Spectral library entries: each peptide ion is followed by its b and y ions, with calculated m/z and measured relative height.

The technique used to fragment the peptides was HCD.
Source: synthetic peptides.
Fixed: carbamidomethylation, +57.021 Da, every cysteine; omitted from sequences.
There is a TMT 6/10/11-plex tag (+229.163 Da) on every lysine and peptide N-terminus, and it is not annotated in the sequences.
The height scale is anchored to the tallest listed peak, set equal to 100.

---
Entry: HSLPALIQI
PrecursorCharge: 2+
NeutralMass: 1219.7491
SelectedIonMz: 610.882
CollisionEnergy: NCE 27
peak_mz: [260.16, 332.70, 367.23, 368.22, 373.24, 424.76, 454.26, 481.31, 545.33, 567.35, 654.42, 735.44, 848.52, 961.60]
relInt: [37, 2, 2, 43, 9, 100, 3, 29, 21, 27, 4, 15, 44, 42]
assignment: ["y2", "b4++", "b1", "b5++", "y3", "b6++", "b2", "b7++", "b8++", "b3", "y6", "b5", "b6", "b7"]

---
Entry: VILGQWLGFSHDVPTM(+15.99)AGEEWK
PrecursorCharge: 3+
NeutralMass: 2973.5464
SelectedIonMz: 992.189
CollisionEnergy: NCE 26
peak_mz: [329.24, 376.28, 442.32, 555.41, 562.36, 647.32, 691.40, 696.86, 734.42, 740.49, 791.93, 820.44, 822.90, 841.47, 866.41, 877.46, 889.99, 926.57, 939.95, 940.52, 948.50, 968.46, 1014.03, 1025.00, 1039.65, 1049.55, 1095.53, 1096.67, 1118.04, 1196.58, 1207.11, 1210.58, 1243.74, 1293.63, 1323.66, 1330.77, 1392.70, 1507.73, 1582.86, 1681.93]
relInt: [4, 6, 4, 4, 6, 12, 4, 4, 7, 4, 65, 3, 8, 100, 5, 7, 2, 4, 2, 3, 7, 5, 3, 1, 5, 4, 1, 2, 1, 1, 2, 1, 2, 34, 2, 3, 3, 3, 2, 2]
assignment: ["b1", "y1", "b2", "b3", "y2", "y9++", "y3", "y10++", "b11++", "b5", "b12++", "y4", "y12++", "b13++", "y13++", "y5", "b14++", "b6", "y14++", "b15++", "y6", "y15++", "b16++", "y16++", "b7", "b17++", "y7", "b8", "y17++", "y8", "b20++", "y19++", "b9", "y9", "y21++", "b10", "y10", "y11", "b12", "b13"]

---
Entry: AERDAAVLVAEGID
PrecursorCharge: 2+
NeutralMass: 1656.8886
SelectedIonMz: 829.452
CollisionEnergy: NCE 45
peak_mz: [247.13, 301.21, 430.25, 471.76, 528.31, 577.84, 586.35, 701.38, 772.42, 815.45, 843.45, 942.52, 1055.60]
relInt: [11, 80, 31, 100, 60, 19, 23, 30, 10, 27, 40, 43, 25]
assignment: ["y2", "b1", "b2", "b7++", "b8++", "b9++", "b3", "b4", "b5", "y8", "b6", "b7", "b8"]

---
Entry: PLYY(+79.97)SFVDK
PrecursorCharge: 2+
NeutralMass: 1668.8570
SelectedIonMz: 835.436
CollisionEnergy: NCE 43
peak_mz: [327.22, 376.28, 440.31, 491.30, 590.37, 603.37, 737.44, 824.47, 846.40, 933.43, 1067.50, 1080.50, 1179.57, 1230.56, 1294.60, 1343.65]
relInt: [8, 100, 59, 27, 13, 34, 10, 12, 11, 8, 3, 5, 3, 4, 5, 1]
assignment: ["b1", "y1", "b2", "y2", "y3", "b3", "y4", "y5", "b4", "b5", "y6", "b6", "b7", "y7", "b8", "y8"]

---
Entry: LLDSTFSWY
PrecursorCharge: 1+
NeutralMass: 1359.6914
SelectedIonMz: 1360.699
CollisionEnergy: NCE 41
peak_mz: [343.25, 456.34, 571.37, 658.40, 759.45, 906.51, 993.55]
relInt: [66, 23, 100, 30, 13, 2, 1]
assignment: ["b1", "b2", "b3", "b4", "b5", "b6", "b7"]

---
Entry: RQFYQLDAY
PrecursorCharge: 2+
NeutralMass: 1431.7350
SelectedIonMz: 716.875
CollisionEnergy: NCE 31
peak_mz: [182.08, 253.12, 386.27, 412.73, 476.76, 533.31, 590.82, 626.34, 661.40, 824.46, 952.52, 1065.60, 1180.63, 1251.67]
relInt: [5, 3, 1, 2, 13, 6, 100, 16, 2, 4, 6, 2, 7, 2]
assignment: ["y1", "y2", "b1", "b4++", "b5++", "b6++", "b7++", "b8++", "b3", "b4", "b5", "b6", "b7", "b8"]

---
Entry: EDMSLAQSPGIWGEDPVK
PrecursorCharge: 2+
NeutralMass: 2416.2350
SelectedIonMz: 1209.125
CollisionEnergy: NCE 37
peak_mz: [359.21, 376.28, 474.24, 475.34, 572.40, 605.28, 687.42, 692.31, 805.40, 816.47, 873.49, 876.43, 1004.49, 1059.57, 1091.52, 1245.60, 1326.73, 1358.68, 1413.76]
relInt: [8, 35, 27, 4, 100, 11, 7, 22, 20, 1, 8, 20, 17, 5, 9, 4, 5, 2, 2]
assignment: ["b1", "y1", "b2", "y2", "y3", "b3", "y4", "b4", "b5", "y5", "y6", "b6", "b7", "y7", "b8", "b10", "y10", "b11", "y11"]

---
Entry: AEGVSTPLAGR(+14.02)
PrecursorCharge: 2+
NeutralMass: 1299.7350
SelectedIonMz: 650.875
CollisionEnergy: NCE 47
peak_mz: [189.13, 246.16, 301.21, 317.19, 430.25, 487.27, 527.33, 586.34, 628.38, 673.37, 715.41, 774.42, 871.50, 984.56, 1000.54]
relInt: [100, 11, 53, 9, 44, 80, 26, 50, 6, 40, 11, 29, 10, 3, 5]
assignment: ["y1", "y2", "b1", "y3", "b2", "b3", "y5", "b4", "y6", "b5", "y7", "b6", "y9", "b8", "y10"]

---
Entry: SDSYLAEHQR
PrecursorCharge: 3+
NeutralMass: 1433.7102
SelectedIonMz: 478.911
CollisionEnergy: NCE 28
peak_mz: [175.12, 220.62, 285.14, 303.18, 320.66, 377.20, 432.23, 440.24, 458.74, 502.25, 519.26, 566.78, 569.28, 630.81, 640.32, 682.32, 753.40, 795.41, 866.45, 995.49]
relInt: [8, 14, 4, 14, 22, 16, 10, 36, 2, 4, 48, 5, 42, 2, 88, 100, 18, 23, 9, 6]
assignment: ["y1", "y3++", "y4++", "y2", "y5++", "y6++", "b2", "y3", "y7++", "y8++", "b3", "b8++", "y4", "b9++", "y5", "b4", "y6", "b5", "b6", "b7"]

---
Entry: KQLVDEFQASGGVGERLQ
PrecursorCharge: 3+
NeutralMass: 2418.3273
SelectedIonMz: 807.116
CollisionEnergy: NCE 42
peak_mz: [147.08, 260.16, 273.16, 294.22, 358.25, 414.79, 416.26, 464.32, 521.84, 545.30, 586.36, 587.43, 602.33, 659.89, 701.39, 715.49, 723.92, 758.42, 759.44, 802.96, 815.44, 828.57, 902.47, 927.64, 973.51, 1042.67, 1101.56, 1171.71, 1248.63, 1318.78, 1377.68, 1492.70]
relInt: [9, 5, 2, 8, 32, 29, 11, 13, 100, 2, 41, 13, 8, 11, 2, 7, 9, 5, 3, 1, 13, 5, 17, 3, 17, 10, 6, 5, 3, 2, 4, 2]
assignment: ["y1", "y2", "y4++", "b1++", "b2++", "b3++", "y3", "b4++", "b5++", "y4", "b6++", "b1", "y5", "b7++", "y6", "b2", "b8++", "y7", "b9++", "b10++", "y8", "b3", "y9", "b4", "y10", "b5", "y11", "b6", "y12", "b7", "y13", "y14"]

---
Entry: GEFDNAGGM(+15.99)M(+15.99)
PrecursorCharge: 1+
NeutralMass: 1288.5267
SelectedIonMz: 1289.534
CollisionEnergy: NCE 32
peak_mz: [287.19, 313.09, 416.23, 427.13, 563.30, 678.33, 792.37, 863.41, 920.43, 977.45, 1124.49]
relInt: [5, 2, 20, 1, 14, 100, 53, 44, 29, 36, 7]
assignment: ["b1", "y2", "b2", "y4", "b3", "b4", "b5", "b6", "b7", "b8", "b9"]

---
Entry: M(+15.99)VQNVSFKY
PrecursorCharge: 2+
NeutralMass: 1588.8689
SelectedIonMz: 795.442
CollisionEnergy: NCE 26
peak_mz: [377.21, 476.27, 539.34, 604.33, 686.41, 704.90, 718.38, 773.44, 817.44, 872.51, 904.48, 986.55, 1051.54, 1114.61, 1213.68]
relInt: [50, 26, 28, 19, 28, 85, 23, 100, 38, 28, 12, 42, 7, 48, 48]
assignment: ["b1", "b2", "y2", "b3", "y3", "b8++", "b4", "y4", "b5", "y5", "b6", "y6", "b7", "y7", "y8"]

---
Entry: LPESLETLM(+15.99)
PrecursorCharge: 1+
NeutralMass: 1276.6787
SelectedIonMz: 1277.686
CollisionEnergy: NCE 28
peak_mz: [166.05, 279.14, 343.25, 380.18, 440.31, 509.23, 622.31, 656.38, 769.47, 898.51, 935.44, 999.56, 1112.64]
relInt: [3, 2, 69, 2, 3, 4, 2, 32, 68, 85, 61, 70, 100]
assignment: ["y1", "y2", "b1", "y3", "b2", "y4", "y5", "b4", "b5", "b6", "y8", "b7", "b8"]